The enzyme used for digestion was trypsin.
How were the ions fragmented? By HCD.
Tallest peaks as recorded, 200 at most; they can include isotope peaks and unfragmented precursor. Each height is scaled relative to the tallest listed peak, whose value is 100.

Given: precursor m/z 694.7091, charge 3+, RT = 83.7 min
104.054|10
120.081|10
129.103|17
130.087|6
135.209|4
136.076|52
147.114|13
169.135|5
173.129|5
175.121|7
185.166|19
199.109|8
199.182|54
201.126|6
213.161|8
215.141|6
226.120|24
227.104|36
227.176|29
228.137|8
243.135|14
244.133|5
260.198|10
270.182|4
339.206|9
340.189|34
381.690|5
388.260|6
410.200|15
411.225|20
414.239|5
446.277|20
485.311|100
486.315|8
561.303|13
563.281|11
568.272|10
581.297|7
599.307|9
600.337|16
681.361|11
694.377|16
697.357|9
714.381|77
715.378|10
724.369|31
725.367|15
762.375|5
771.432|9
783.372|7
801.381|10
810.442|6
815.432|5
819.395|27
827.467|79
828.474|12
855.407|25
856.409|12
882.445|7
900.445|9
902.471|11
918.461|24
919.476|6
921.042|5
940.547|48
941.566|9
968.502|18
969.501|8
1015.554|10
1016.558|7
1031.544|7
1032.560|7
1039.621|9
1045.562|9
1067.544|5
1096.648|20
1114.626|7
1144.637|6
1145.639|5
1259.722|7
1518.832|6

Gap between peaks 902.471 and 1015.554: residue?
A difference of 113.083 is observed; it matches leucine or isoleucine (L/I), residue mass 113.084.

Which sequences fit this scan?
LVSIDKDMLVLMYDGTLR, probability 0.99

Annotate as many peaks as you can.
imm. M = 104.054, imm. Y = 136.076, y1 = 175.121, a2 = 185.166, b2 = 213.161, y4 = 446.277, y5 = 561.303, y6 = 724.369, y6 isotope = 725.367, b7 = 771.432, y7 = 855.407, y7 isotope = 856.409, b8 = 902.471, y8 = 968.502, y8 isotope = 969.501, b9 = 1015.554, b9 isotope = 1016.558, b10 = 1114.626

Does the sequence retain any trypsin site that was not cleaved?
Missed cleavage count: 1; located after K6.

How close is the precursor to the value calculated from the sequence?
The calculated m/z equals 694.7040; accordingly, the error equals +7.4 ppm.

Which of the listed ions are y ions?
y1, y4, y5, y6, y7 and y8.

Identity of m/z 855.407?
Peak at m/z 855.407, assigned y7: the last 7 residues (MYDGTLR), charge 1+.